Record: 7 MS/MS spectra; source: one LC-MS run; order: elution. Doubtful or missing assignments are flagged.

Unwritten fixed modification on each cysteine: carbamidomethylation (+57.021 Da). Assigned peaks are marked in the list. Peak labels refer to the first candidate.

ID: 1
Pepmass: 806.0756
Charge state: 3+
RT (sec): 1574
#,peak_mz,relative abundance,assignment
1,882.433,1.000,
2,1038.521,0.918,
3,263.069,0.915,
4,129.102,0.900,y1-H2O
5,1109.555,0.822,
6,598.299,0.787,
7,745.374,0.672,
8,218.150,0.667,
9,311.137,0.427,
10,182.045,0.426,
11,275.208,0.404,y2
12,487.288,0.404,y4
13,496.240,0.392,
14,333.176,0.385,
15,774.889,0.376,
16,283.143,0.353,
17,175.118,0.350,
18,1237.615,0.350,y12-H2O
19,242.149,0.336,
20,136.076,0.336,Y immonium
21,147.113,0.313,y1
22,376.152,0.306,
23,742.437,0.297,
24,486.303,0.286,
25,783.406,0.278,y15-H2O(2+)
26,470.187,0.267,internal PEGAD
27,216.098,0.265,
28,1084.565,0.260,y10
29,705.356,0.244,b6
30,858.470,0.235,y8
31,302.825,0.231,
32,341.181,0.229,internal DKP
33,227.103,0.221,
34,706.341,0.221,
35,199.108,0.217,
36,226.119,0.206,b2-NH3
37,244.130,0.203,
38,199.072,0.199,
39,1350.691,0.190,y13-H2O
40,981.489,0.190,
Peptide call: KNEGYLQSQLGNPEGADKPN(+0.98)KK, probability 90%
Share of listed intensity explained: 29% | Protein match: Fructose-bisphosphate aldolase (fbaA, B4EUH9)

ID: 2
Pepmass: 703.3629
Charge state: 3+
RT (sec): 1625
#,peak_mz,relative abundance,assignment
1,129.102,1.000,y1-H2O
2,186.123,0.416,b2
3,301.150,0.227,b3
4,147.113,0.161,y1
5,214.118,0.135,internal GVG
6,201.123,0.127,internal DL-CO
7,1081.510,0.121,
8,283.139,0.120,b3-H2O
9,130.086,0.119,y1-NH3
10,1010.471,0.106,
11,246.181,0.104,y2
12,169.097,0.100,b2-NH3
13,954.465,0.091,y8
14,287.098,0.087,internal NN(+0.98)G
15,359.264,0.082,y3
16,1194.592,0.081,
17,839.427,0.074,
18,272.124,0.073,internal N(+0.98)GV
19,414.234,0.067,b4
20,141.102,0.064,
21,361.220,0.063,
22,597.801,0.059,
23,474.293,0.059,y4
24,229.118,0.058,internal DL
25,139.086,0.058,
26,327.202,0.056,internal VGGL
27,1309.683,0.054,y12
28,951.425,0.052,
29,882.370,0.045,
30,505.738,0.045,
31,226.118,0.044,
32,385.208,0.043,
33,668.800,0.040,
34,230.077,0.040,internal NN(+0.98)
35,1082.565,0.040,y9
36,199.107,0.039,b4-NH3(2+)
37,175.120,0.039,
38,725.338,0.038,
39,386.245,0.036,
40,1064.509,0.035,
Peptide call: GKDLNN(+0.98)GVGGLKDNNHDLVK, probability 85% / GKDLN(+0.98)NGVGGLKDNNHDLVK, probability 15%
Localization is not certain.
Share of listed intensity explained: 76%

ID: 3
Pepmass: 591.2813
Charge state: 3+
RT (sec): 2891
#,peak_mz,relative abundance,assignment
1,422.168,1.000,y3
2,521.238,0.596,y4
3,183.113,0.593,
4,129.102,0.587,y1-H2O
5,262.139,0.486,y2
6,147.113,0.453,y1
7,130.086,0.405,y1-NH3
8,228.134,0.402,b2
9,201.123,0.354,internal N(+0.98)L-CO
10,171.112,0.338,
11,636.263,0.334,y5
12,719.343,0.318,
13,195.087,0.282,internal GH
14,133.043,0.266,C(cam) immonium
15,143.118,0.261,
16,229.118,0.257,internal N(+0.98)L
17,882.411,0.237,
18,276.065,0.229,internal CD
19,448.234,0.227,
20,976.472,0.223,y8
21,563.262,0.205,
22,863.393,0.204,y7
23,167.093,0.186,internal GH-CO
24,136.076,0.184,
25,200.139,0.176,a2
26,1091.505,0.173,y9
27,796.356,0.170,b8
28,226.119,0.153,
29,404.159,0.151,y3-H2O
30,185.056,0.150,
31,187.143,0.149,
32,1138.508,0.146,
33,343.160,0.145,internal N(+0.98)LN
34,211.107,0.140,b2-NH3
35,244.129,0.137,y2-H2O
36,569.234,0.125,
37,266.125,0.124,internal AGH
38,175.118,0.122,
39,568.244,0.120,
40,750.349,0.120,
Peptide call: INSTAGHN(+0.98)LNLDVCDK, probability 95%
Share of listed intensity explained: 68% | Protein match: Large ribosomal subunit protein bL31 (rpmE, B4F176)

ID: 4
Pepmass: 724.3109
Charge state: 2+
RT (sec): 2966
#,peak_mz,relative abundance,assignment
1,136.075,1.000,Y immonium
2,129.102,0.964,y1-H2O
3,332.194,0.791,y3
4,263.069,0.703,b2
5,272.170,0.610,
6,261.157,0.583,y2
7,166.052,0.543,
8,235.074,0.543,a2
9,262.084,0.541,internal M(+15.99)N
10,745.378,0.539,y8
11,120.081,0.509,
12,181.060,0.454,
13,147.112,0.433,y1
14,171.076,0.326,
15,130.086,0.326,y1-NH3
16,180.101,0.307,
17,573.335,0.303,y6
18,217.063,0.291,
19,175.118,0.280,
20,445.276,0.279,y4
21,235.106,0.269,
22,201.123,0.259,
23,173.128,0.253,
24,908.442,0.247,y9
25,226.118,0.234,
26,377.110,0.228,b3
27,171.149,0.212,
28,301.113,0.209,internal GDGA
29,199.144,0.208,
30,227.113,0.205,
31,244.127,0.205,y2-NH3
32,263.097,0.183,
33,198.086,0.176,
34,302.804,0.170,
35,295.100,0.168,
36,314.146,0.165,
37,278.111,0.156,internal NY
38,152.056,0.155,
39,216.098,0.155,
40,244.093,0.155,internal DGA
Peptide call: N(+0.98)M(+15.99)NYYGDGAIANK, probability 90% / NM(+15.99)N(+0.98)YYGDGAIANK, probability 10%
Localization is not certain.
Share of listed intensity explained: 57%

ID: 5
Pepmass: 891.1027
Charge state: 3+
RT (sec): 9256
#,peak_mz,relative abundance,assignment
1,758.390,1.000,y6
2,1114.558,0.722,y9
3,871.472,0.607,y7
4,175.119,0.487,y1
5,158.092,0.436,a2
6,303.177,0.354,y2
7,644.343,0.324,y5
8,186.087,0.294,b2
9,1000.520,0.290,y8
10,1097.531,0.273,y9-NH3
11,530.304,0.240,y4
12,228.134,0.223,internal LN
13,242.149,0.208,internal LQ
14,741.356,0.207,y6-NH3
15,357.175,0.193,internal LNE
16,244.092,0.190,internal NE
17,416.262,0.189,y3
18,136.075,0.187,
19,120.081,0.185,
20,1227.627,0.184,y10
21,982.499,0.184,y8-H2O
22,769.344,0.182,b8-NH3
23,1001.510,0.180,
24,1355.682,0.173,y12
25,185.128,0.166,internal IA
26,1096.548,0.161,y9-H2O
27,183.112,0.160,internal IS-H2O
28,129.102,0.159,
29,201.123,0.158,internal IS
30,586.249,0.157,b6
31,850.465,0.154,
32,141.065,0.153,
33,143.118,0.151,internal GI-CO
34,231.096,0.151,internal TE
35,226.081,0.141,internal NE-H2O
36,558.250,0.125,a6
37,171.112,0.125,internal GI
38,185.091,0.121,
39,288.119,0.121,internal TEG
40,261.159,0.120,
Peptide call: NAN(+0.98)DGISIAQTTEGALNEINNNLQR, probability 85% / N(+0.98)ANDGISIAQTTEGALNEINNNLQR, probability 10%
Localization is not certain.
Share of listed intensity explained: 87%

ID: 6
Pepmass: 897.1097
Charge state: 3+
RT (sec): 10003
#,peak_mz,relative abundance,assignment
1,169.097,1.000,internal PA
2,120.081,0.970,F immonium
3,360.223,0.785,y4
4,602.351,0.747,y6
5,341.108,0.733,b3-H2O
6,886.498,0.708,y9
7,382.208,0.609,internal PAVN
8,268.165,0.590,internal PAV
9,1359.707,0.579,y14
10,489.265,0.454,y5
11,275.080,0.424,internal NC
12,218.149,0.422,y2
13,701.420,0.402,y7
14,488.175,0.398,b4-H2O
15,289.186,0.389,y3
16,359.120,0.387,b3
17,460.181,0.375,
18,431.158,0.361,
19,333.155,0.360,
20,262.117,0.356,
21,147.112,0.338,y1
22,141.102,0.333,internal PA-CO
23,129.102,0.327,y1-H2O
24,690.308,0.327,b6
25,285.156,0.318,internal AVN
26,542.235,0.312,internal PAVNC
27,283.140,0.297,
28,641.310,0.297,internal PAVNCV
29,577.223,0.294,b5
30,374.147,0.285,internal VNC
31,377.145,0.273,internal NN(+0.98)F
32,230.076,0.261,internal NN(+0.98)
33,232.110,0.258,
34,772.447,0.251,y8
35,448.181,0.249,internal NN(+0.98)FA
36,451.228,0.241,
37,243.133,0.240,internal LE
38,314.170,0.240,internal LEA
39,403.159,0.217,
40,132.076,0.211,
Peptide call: ENN(+0.98)FALPAVNCVGTDSINAVLEAAAK, probability 55% / EN(+0.98)NFALPAVNCVGTDSINAVLEAAAK, probability 40%
Localization is not certain.
Protein match: Fructose-bisphosphate aldolase (fbaA, B4EUH9)

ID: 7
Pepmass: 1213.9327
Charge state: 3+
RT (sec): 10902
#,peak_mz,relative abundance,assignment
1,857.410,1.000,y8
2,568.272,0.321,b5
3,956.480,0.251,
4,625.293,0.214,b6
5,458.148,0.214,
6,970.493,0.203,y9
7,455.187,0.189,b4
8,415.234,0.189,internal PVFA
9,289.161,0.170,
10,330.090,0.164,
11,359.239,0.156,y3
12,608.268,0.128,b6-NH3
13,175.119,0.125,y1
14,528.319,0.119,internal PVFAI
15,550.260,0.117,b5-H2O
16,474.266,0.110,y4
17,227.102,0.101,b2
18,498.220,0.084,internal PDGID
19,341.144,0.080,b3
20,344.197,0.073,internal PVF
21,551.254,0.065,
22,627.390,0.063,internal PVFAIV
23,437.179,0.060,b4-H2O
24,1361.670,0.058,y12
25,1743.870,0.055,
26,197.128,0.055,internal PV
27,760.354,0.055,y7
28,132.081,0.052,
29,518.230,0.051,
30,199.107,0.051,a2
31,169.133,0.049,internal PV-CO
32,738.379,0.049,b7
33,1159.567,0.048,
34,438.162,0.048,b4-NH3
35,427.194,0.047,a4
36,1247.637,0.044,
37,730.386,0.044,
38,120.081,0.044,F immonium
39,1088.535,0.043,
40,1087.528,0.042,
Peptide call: (+26.02)-EANNLGIPVFAIVDTNSDPDGIDYIIPGNDDAIR, probability 40%

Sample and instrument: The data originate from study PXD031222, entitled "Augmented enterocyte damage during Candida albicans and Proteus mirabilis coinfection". Species in the dataset: Candida albicans and Proteus mirabilis HI4320. Experimental condition: strain: HI4320; medium: KBM cell culture medium; treatment: none (unconditioned medium); time: 5 h. Proteolysis: trypsin. Instrument used: Q Exactive HF.